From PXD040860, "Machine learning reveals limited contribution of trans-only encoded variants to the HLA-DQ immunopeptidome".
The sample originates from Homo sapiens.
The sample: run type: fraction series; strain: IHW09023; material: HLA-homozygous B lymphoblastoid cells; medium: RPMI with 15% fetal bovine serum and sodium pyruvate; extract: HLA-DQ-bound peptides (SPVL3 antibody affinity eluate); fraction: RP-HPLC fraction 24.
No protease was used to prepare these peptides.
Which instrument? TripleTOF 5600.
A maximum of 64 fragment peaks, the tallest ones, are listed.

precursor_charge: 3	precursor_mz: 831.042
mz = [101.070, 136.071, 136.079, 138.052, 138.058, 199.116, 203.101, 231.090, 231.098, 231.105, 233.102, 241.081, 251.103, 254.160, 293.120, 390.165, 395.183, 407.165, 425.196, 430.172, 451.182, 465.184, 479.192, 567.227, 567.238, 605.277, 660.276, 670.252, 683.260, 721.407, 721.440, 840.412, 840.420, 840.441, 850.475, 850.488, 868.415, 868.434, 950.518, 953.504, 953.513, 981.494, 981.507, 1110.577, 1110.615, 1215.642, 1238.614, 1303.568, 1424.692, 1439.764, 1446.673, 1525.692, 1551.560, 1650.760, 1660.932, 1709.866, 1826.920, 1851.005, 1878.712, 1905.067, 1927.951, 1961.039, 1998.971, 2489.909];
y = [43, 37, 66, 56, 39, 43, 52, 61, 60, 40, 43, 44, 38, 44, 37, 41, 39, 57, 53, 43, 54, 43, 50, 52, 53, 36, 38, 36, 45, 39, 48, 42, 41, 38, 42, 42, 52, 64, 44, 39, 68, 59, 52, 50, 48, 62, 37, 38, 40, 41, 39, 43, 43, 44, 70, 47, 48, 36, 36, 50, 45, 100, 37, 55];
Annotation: 868.415 b7, 981.494 b8, 1110.577 b9, 1238.614 b10, 1424.692 b12, 1650.760 b14, 231.098 y2-18, 660.276 y5-18, 233.102 a2, 840.420 a7, 953.513 a8, 101.070 immonium Q, 136.079 immonium Y
Assignment: MEPRAPWIEQEGPEYWDQET
Estimated confidence: 0.90
Elemental formula: C111H155N27O37S
Calculated monoisotopic mass: 2490.0798 Da
Backbone bonds with an ion: 6 of 19
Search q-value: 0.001
Residues the ladder does not order: M1-W7, E11-G12, P13-E14, Y15-T20